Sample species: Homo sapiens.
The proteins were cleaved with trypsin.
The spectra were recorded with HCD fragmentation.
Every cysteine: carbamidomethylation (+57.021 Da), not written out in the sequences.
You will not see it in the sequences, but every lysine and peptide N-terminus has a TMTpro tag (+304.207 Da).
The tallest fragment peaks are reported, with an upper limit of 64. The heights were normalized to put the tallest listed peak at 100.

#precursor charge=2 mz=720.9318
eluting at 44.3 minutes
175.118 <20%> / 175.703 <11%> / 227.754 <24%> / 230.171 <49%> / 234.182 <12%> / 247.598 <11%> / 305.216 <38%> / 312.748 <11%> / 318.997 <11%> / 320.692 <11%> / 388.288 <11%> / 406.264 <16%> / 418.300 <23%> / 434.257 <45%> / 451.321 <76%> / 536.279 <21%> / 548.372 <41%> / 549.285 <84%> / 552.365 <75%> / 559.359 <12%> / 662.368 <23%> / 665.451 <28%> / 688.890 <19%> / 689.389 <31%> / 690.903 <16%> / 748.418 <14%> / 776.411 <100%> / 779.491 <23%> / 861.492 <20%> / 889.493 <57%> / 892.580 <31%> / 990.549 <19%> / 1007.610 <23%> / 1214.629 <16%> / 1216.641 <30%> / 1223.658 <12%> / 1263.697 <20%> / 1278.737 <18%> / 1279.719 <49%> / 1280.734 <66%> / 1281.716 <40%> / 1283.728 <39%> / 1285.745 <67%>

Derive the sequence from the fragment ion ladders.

Precursor m/z = 720.9318, charge = 2+, neutral mass = 1439.849 Da.

y series from the C-terminal end, starting value H2O + H+ (19.018):
y1 451.321: +432.303 = K(+304.21)
y2 552.365: +101.044 = T
y3 665.451: +113.086 = L/I
y4 779.491: +114.040 = N
y5 892.580: +113.089 = L/I
y6 1007.610: +115.030 = D
Between the last y ion and the whole peptide (MH+): 433.25 = E with the terminal +304.21

b ladder, starting at 1.007 for a proton, read from the N-terminus:
b1 434.257: +433.250 = E with the terminal +304.21
b2 549.285: +115.028 = D
b3 662.368: +113.083 = L/I
b4 776.411: +114.043 = N
b5 889.493: +113.082 = L/I
b6 990.549: +101.056 = T
Gap from the last b ion to MH+ - H2O: 432.30 = K(+304.21)

EDLNITK, calculated mass 1439.848 Da, is the peptide that was matched. The steps do not tell L from I, so the letters chosen there are not shown by the ladders.

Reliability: 0.99
Labelled peaks: 776.411 b4+, 549.285 b2+, 451.321 y1+, 552.365 y2+, 889.493 b5+, 434.257 b1+, 305.216 intact tag, 892.580 y5+, 665.451 y3+, 1007.610 y6+, 662.368 b3+, 779.491 y4+, 990.549 b6+, 406.264 a1+, 748.418 a4+